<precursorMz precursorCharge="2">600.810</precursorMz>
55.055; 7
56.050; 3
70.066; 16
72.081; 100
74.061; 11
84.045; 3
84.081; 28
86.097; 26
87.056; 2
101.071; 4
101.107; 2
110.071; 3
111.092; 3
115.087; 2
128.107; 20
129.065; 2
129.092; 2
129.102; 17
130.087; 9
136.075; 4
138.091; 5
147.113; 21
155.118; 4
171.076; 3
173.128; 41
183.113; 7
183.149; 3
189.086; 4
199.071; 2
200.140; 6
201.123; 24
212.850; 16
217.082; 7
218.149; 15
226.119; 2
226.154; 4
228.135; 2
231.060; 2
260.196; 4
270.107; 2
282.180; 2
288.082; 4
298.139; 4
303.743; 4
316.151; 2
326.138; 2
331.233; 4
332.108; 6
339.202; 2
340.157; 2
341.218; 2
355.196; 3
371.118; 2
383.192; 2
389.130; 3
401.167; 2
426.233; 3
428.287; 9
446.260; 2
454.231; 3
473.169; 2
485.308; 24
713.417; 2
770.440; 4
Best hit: VTDDGLN(+0.98)GPIAK (confidence 98%)
Chemical formula: C51H85N13O20 | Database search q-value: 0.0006 | From protein: Aspartate--tRNA(Asp/Asn) ligase (aspS, A0ABM9MLX5) | Species: Fructobacillus tropaeoli | Measured neutral mass: 1199.605 Da | Order taken from the database: V1-T2, L6-N7
Fragment assignments: 70.066 = imm P, 72.081 = imm V, 74.061 = imm T, 84.081 = imm K-NH3, 86.097 = imm L/I, 101.107 = imm K, 129.102 = y1-H2O, 130.087 = y1-NH3, 147.113 = y1, 173.128 = a2, 183.113 = b2-H2O, 189.086 = internal-TD-CO, 199.071 = internal-TD-H2O, 200.140 = y2-H2O, 201.123 = b2, 217.082 = internal-TD, 218.149 = y2, 231.060 = internal-DD, 270.107 = internal-N(+0.98)GP, 282.180 = internal-PIA, 288.082 = internal-DDG, 298.139 = b3-H2O, 316.151 = b3, 331.233 = y3, 332.108 = internal-TDD, 339.202 = internal-GPIA, 383.192 = internal-LN(+0.98)GP, 389.130 = internal-TDDG, 401.167 = internal-DDGL, 428.287 = y4, 485.308 = y5, 713.417 = y7, 770.440 = y8

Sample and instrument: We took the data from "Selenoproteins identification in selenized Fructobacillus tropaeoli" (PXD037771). Derived from Fructobacillus tropaeoli. Recorded for this sample: strain: CRL 2034; material: cell-free extract; medium: MRSf; time: 24 h growth; extract: size-exclusion chromatography selenium peak fraction, trypsin digest. The peptides result from digestion with trypsin. Precursors were fragmented using HCD; instrument: Q Exactive HF.